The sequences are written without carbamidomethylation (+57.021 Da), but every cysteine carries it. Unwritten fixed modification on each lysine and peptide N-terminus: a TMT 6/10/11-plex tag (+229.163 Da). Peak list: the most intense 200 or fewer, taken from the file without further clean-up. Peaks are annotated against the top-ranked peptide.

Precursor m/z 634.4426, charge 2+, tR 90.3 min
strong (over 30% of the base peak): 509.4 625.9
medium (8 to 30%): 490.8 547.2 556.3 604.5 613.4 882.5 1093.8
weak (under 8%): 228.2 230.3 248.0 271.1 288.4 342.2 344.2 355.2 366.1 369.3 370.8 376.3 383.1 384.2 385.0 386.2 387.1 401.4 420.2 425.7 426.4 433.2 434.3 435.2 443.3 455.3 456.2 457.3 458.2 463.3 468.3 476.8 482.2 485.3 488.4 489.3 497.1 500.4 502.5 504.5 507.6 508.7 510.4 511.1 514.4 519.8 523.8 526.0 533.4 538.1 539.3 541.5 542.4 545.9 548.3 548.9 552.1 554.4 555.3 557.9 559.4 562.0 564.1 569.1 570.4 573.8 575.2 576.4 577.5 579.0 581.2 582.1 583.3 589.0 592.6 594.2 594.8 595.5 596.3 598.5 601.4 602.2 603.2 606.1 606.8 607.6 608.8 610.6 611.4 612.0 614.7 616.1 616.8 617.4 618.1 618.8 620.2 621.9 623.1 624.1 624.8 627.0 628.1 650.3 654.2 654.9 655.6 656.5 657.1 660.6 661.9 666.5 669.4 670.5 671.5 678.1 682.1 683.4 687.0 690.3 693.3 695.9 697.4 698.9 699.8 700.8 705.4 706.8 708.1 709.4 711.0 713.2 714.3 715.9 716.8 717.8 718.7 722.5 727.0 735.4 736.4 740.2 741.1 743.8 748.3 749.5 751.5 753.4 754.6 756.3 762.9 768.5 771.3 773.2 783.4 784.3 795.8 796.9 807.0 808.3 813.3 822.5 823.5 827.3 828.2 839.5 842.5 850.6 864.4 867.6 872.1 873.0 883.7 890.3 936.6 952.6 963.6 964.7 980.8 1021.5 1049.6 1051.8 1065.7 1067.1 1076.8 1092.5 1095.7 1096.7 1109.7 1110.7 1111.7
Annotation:
prec-H2O++	625.9
b8	1093.8
b8++	547.2
y5	613.4
y8	882.5
b7++	490.8
b7	980.8
b1	386.2
b6	867.6
a8	1065.7
b6++	434.3
b6-NH3	850.6
y6	670.5
b7-NH3	963.6
b5	768.5
y8 isotope	883.7
b1 isotope	387.1
y6 isotope	671.5
b7-NH3 isotope	964.7
Putative peptide: RVLGLVLLR
Posterior probability: 99%
Mods: only the fixed ones
Formula: C56[13C]4H111N16[15N]O12
Share of listed intensity explained: 46%
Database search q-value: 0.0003
Precursor neutral mass: 1266.871 Da
Stretches of unproven order: V2-L3

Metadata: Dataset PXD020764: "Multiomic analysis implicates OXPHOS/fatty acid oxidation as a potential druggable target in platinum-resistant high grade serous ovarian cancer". Origin (species): Homo sapiens. Peptides were generated by digestion with trypsin. These are CID spectra acquired on Orbitrap Fusion. MS2 resolution: low (0.5 m/z tolerance).